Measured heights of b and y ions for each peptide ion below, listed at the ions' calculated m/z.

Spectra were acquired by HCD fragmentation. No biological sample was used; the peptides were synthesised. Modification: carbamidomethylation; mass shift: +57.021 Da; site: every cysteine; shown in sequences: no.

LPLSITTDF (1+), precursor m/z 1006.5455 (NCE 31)
(211.144, 69.1) b2
(324.228, 27.9) b3
(411.260, 100.0) b4
(483.209, 10.3) y4
(524.344, 38.2) b5
(625.392, 19.1) b6
(841.467, 25.0) b8
(893.461, 22.1) y8

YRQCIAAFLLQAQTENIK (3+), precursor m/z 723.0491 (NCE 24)
(147.113, 21.4) y1
(260.197, 7.1) y2
(374.240, 21.4) y3
(432.213, 14.3) b7²⁺
(466.246, 14.3) y8²⁺
(503.282, 14.3) y4
(505.747, 64.3) b8²⁺
(522.788, 21.4) y9²⁺
(562.289, 71.4) b9²⁺
(579.330, 7.1) y10²⁺
(604.330, 35.7) y5
(618.832, 28.6) b10²⁺
(682.861, 14.3) b11²⁺
(718.379, 35.7) b12²⁺
(721.345, 7.1) b5
(732.389, 64.3) y6
(792.382, 7.1) b6
(803.426, 100.0) y7
(832.932, 7.1) b14²⁺
(863.419, 28.6) b7
(931.484, 100.0) y8
(1010.488, 57.1) b8
(1011.017, 7.1) b17²⁺
(1044.568, 42.8) y9
(1123.572, 64.3) b9
(1157.652, 7.1) y10
(1236.656, 21.4) b10

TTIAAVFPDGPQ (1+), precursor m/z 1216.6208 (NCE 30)
(147.076, 2.0) y1
(244.129, 21.0) y2
(301.151, 22.0) y3
(316.187, 2.0) b3
(387.224, 4.0) b4
(416.178, 5.0) y4
(458.261, 11.0) b5
(513.230, 100.0) y5
(557.329, 8.0) b6
(660.299, 52.0) y6

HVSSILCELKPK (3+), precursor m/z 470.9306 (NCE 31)
(147.113, 27.0) y1
(237.135, 53.0) b2
(243.176, 3.0) y4²⁺
(244.166, 66.0) y2
(324.167, 4.0) b3
(372.261, 23.0) y3
(387.713, 19.0) y6²⁺
(411.199, 49.0) b4
(444.255, 5.0) y7²⁺
(485.345, 27.0) y4
(524.283, 86.0) b5
(614.387, 42.0) y5
(637.367, 39.0) b6
(774.418, 100.0) y6
(887.502, 20.0) y7
(926.440, 13.0) b8

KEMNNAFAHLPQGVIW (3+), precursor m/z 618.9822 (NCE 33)
(205.097, 100.0) y1
(258.145, 2.0) b2
(318.181, 35.0) y2
(344.658, 1.0) b6²⁺
(389.185, 2.0) b3
(522.240, 10.0) b9²⁺
(578.782, 9.0) b10²⁺
(617.271, 1.0) b5
(627.308, 2.0) b11²⁺
(688.308, 1.0) b6
(691.338, 6.0) b12²⁺
(719.848, 25.0) b13²⁺
(769.383, 23.0) b14²⁺
(825.925, 5.0) b15²⁺
(906.414, 2.0) b8
(1043.473, 3.0) b9
(1156.557, 6.0) b10

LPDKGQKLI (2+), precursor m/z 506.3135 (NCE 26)
(132.102, 5.0) y1
(211.144, 6.0) b2
(245.186, 15.0) y2
(326.171, 5.0) b3
(373.281, 3.0) y3
(384.224, 35.0) b7²⁺
(401.245, 7.0) y7²⁺
(440.766, 83.0) b8²⁺
(449.771, 100.0) y8²⁺
(454.266, 6.0) b4
(558.361, 7.0) y5
(639.346, 5.0) b6
(686.456, 6.0) y6
(767.441, 27.0) b7
(801.483, 14.0) y7
(880.525, 4.0) b8
(898.536, 16.0) y8

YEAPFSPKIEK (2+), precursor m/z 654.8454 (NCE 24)
(147.113, 6.0) y1
(276.155, 3.0) y2
(293.113, 67.0) b2
(364.150, 45.0) b3
(389.239, 2.0) y3
(473.274, 50.0) y8²⁺
(508.792, 100.0) y9²⁺
(573.314, 7.0) y10²⁺
(608.271, 1.0) b5
(614.387, 9.0) y5
(695.304, 2.0) b6
(701.419, 10.0) y6
(848.488, 9.0) y7
(945.540, 90.0) y8
(1016.578, 35.0) y9
(1033.535, 3.0) b9
(1145.620, 3.0) y10
(1162.578, 6.0) b10

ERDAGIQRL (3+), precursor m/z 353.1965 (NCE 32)
(132.102, 3.0) y1
(201.093, 1.0) b3²⁺
(265.176, 1.0) y4²⁺
(286.151, 20.0) b2
(288.203, 10.0) y2
(401.178, 26.0) b3
(416.262, 100.0) y3
(472.215, 10.0) b4
(529.237, 86.0) b5
(529.346, 11.0) y4
(586.367, 7.0) y5
(642.321, 1.0) b6

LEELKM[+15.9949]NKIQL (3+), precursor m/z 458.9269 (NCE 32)
(132.102, 19.5) y1
(243.134, 100.0) b2
(260.160, 29.3) y2
(372.177, 17.1) b3
(373.245, 4.9) y3
(445.760, 23.2) y7²⁺
(485.261, 4.9) b4
(501.340, 3.7) y4
(501.768, 13.4) b8²⁺
(502.302, 23.2) y8²⁺
(558.310, 17.1) b9²⁺
(566.823, 21.9) y9²⁺
(613.356, 6.1) b5
(615.382, 8.5) y5
(622.339, 24.4) b10²⁺
(631.345, 51.2) y10²⁺
(760.391, 7.3) b6
(762.418, 17.1) y6
(890.513, 9.8) y7
(1002.529, 8.5) b8

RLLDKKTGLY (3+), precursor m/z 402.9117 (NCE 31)
(182.081, 100.0) y1
(270.192, 19.0) b2
(295.165, 4.0) y2
(355.216, 5.0) y6²⁺
(377.750, 15.0) b6²⁺
(383.277, 13.0) b3
(412.729, 1.0) y7²⁺
(428.274, 5.0) b7²⁺
(453.234, 1.0) y4
(456.785, 15.0) b8²⁺
(498.303, 52.0) b4
(513.327, 65.0) b9²⁺
(581.329, 8.0) y5
(626.398, 11.0) b5
(709.424, 2.0) y6
(754.493, 7.0) b6
(824.451, 1.0) y7

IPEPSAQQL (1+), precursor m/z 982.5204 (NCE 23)
(388.219, 5.0) y3
(524.271, 6.0) b5
(595.309, 21.0) b6
(643.341, 100.0) y6
(723.367, 45.0) b7
(772.384, 13.0) y7
(851.426, 49.0) b8
(869.436, 34.0) y8

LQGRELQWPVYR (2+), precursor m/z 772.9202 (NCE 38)
(175.119, 100.0) y1
(242.150, 25.9) b2
(338.182, 18.5) y2
(413.233, 7.4) b7²⁺
(437.251, 7.4) y3
(455.272, 18.5) b4
(506.272, 11.1) b8²⁺
(534.303, 74.1) y4
(554.799, 11.1) b9²⁺
(584.315, 14.8) b5
(652.349, 11.1) y10²⁺
(697.399, 14.8) b6
(716.378, 7.4) y11²⁺
(720.383, 44.4) y5
(825.458, 59.3) b7
(848.441, 25.9) y6
(961.525, 37.0) y7
(1011.537, 48.1) b8
(1090.568, 33.3) y8
(1207.658, 14.8) b10
(1370.722, 7.4) b11

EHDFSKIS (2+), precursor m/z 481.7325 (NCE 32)
(106.050, 16.5) y1
(110.071, 35.1) imm H
(219.134, 42.3) y2
(267.109, 100.0) b2
(347.229, 15.5) y3
(372.669, 10.3) b6²⁺
(382.136, 52.6) b3
(417.211, 29.9) y7²⁺
(429.211, 26.8) b7²⁺
(529.204, 42.3) b4
(581.329, 12.4) y5
(616.236, 52.6) b5
(696.356, 34.0) y6
(744.331, 37.1) b6